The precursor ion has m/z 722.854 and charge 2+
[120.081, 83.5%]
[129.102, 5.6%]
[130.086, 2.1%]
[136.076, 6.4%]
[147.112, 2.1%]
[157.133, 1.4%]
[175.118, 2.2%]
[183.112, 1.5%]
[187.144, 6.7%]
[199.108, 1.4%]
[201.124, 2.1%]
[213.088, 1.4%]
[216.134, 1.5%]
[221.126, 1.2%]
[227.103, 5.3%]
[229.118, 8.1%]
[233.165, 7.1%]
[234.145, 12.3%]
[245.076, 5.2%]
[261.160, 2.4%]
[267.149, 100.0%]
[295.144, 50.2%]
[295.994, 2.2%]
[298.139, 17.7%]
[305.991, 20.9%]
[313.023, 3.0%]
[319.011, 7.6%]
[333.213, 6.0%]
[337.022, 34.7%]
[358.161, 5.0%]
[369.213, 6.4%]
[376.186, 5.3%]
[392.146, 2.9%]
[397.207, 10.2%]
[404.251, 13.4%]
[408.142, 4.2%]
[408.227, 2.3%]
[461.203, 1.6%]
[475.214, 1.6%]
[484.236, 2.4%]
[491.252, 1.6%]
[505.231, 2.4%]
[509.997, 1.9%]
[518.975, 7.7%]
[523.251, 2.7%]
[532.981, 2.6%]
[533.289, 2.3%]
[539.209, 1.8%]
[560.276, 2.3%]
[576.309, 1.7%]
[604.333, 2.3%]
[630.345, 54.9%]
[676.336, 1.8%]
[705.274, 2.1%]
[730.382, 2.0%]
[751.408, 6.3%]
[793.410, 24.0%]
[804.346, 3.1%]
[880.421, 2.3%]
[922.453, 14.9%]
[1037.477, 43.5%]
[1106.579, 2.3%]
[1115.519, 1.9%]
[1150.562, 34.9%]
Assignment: FFLDEYPEAVSK
P(correct): 0.99
Not ruled out: -
Matched intensity: 79%
Bond coverage: 10 of 11
Order not fixed by the main ion series: none
Interpreted peaks:
F immonium 120.081
y1-H2O 129.102
y1-NH3 130.086
Y immonium 136.076
y1 147.112
int. PE-CO 199.108
int. LD-CO 201.124
y2-H2O 216.134
int. PE 227.103
int. LD 229.118
int. FL-CO 233.165
y2 234.145
int. DE 245.076
int. FL 261.160
a2 267.149
b2 295.144
int. PEA 298.139
y3 333.213
int. LDE 358.161
int. FLD 376.186
y7++ 397.207
y4 404.251
int. DEY 408.142
b3 408.227
int. YPEA 461.203
int. FLDE 505.231
b4 523.251
y5 533.289
y6 630.345
y7 793.410
y8 922.453
y9 1037.477
y10 1150.562

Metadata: This sample is of Homo sapiens origin. Which fragmentation method? HCD.